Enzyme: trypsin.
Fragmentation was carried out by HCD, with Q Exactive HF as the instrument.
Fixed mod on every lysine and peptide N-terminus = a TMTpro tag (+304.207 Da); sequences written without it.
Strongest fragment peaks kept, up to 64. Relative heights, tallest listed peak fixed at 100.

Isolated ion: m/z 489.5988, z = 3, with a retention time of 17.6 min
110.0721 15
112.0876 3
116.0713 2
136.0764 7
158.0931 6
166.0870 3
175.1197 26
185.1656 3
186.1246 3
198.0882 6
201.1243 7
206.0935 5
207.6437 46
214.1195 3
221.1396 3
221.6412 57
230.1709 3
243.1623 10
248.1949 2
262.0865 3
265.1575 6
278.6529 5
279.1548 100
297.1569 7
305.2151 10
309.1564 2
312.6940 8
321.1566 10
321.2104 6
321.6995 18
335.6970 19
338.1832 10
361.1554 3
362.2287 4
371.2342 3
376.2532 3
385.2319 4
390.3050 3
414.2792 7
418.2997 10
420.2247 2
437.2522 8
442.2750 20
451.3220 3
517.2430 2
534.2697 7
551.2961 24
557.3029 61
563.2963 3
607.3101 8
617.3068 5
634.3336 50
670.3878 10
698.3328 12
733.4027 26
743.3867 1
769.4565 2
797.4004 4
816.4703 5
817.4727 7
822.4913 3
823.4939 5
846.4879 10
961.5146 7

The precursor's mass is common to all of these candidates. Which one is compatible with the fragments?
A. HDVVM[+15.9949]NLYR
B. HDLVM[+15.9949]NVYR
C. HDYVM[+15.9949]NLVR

Final answer: B, HDLVM[+15.9949]NVYR. Series b and y, matched ions: 6 for A, 14 for B and 5 for C.

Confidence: almost certain, 99%
Assignments: {"b2²⁺": 279.1548, "b2": 557.3029, "b1²⁺": 221.6412, "y5-CH4SO": 634.3336, "y1": 175.1197, "y6-CH4SO": 733.4027, "y4": 551.2961, "b1": 442.2750, "b3²⁺": 335.6970, "imm H": 110.0721, "y5": 698.3328, "b3": 670.3878, "y7-CH4SO": 846.4879, "tag ion": 305.2151, "y2-NH3": 321.1566, "y2": 338.1832, "y3": 437.2522, "a1": 414.2792, "y4-NH3": 534.2697, "y8-CH4SO": 961.5146, "imm Y": 136.0764, "y1-NH3": 158.0931, "y6": 797.4004, "b4²⁺": 385.2319, "imm R-NH3": 112.0876, "internal-VM[+15.9949]N": 361.1554, "internal-NV-CO": 186.1246, "internal-NV": 214.1195, "internal-M[+15.9949]N": 262.0865, "b4": 769.4565, "y3-NH3": 420.2247}